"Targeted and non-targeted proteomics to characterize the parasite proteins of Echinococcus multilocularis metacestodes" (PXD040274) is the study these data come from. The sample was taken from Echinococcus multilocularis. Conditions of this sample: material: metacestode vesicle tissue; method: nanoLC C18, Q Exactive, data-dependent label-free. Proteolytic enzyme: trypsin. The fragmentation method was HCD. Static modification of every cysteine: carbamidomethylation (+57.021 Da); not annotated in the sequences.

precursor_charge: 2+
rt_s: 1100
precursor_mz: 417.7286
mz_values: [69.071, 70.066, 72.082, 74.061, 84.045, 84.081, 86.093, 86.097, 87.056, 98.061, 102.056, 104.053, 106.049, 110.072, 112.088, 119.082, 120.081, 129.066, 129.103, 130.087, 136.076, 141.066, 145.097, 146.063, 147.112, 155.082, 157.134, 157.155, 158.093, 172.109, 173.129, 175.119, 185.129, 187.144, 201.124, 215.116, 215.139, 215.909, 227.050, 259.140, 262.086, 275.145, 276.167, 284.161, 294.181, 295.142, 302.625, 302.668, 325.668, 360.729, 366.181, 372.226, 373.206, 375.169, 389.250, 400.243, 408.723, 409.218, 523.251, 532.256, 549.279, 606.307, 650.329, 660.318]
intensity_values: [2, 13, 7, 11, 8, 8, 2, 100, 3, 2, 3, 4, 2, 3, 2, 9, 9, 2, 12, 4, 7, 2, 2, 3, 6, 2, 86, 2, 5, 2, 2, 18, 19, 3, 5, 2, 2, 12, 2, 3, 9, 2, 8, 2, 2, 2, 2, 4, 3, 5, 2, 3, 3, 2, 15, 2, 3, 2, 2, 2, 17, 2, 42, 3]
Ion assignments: 175.119 [y1], 276.167 [y2], 389.250 [y3], 549.279 [y4], 275.145 [y4^2], 650.329 [y5], 325.668 [y5^2], 185.129 [b2], 158.093 [y1-NH3], 259.140 [y2-NH3], 372.226 [y3-NH3], 532.256 [y4-NH3], 373.206 [y6-H2O^2], 157.134 [a2], 408.723 [prec-H2O^2], 409.218 [prec-NH3^2], 187.144 [IT-CO internal], 215.139 [IT internal], 262.086 [TC internal], 375.169 [ITC internal], 74.061 [imm(T)], 86.097 [imm(L/I)], 112.088 [imm(R-NH3)]
Sequence: AITCLTR
Certainty: 0.99
Next best: none found
PTMs: only the fixed ones | Chemical formula: C34H63N11O11S | Calculated monoisotopic mass: 833.4429 Da | Precursor mass error: -0.3 ppm | Taxon: Echinococcus multilocularis | Observed mass: 833.443 Da | Residues whose order the peaks leave open: A1-I2